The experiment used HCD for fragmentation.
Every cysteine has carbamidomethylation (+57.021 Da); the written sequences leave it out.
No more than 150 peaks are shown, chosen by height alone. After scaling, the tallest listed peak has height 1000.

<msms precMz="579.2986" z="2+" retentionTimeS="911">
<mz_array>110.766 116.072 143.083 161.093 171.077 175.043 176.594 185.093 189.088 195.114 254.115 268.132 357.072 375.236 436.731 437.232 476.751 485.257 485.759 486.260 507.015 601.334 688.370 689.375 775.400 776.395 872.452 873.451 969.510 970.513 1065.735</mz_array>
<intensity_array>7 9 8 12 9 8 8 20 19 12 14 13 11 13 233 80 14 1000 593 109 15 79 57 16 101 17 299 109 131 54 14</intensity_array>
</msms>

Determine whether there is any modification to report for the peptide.
No reportable modification.

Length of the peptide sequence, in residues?
Residue count: 11.

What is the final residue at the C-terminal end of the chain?
Arginine [R].

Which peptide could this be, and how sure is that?
STPPSSPELSR
Estimated probability: 99%
Other contenders: none found

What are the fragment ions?
  375.236 y3
  601.334 y5
  688.370 y6
  775.400 y7
  872.452 y8
  436.731 y8²⁺
  969.510 y9
  485.257 y9²⁺
  189.088 b2
  171.077 b2-H2O
  268.132 b3-H2O
  161.093 a2
  185.093 int(PS)
  195.114 int(PP)
  437.232 y8²⁺ isotope
  485.759 y9²⁺ isotope
  486.260 y9²⁺ 2nd isotope
  689.375 y6 isotope
  873.451 y8 isotope
  970.513 y9 isotope

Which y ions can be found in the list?
y3, y5, y6, y7, y8 and y9.

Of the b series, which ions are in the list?
b2.